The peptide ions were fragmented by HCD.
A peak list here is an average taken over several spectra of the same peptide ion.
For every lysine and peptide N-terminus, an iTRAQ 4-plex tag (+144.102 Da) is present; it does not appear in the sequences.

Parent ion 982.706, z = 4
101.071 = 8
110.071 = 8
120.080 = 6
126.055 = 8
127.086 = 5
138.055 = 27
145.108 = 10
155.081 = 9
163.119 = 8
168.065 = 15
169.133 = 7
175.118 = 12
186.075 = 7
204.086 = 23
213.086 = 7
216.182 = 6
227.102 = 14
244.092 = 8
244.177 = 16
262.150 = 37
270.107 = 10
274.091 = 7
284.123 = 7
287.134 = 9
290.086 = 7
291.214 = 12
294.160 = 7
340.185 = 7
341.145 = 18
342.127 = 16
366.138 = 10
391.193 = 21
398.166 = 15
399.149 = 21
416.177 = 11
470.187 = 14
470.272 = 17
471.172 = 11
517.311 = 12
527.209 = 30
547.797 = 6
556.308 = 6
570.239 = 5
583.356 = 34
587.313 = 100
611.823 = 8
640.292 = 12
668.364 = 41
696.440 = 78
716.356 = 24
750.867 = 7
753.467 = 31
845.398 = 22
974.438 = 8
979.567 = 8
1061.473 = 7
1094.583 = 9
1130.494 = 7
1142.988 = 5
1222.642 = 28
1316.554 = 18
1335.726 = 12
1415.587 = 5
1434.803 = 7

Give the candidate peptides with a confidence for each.
1. VPELLGPEDQLVLGPDQPEDEVGES(+79.97)SEEEPVESR | very likely, 90%
2. VPELLGPEDQLVLGPDQPEDEVGESS(+79.97)EEEPVESR | long shot, 5%

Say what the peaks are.
101.071 imm. Q, 127.086 GP-28 internal, 145.108 tag ion, 155.081 GP internal, 175.118 y1, 213.086 PD internal, 216.182 a1, 227.102 PE internal, 244.092 DQ internal, 244.177 b1, 262.150 y2, 270.107 GPD internal, 284.123 GPE internal, 294.160 y5(2+), 340.185 PEL internal, 341.145 PDQ internal, 342.127 PED internal, 391.193 y3, 398.166 GPDQ internal, 399.149 GPED internal, 470.187 PEDQ internal, 470.272 b3, 471.172 PEDE internal, 570.239 PEDEV internal, 583.356 b4, 587.313 y5, 696.440 b5, 716.356 y6, 753.467 b6, 845.398 y7, 974.438 y8, 1061.473 y9, 1094.583 b9, 1130.494 y10-98, 1222.642 b10, 1316.554 y12-98, 1335.726 b11, 1434.803 b12

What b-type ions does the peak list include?
b1, b3, b4, b5, b6, b9, b10, b11 and b12.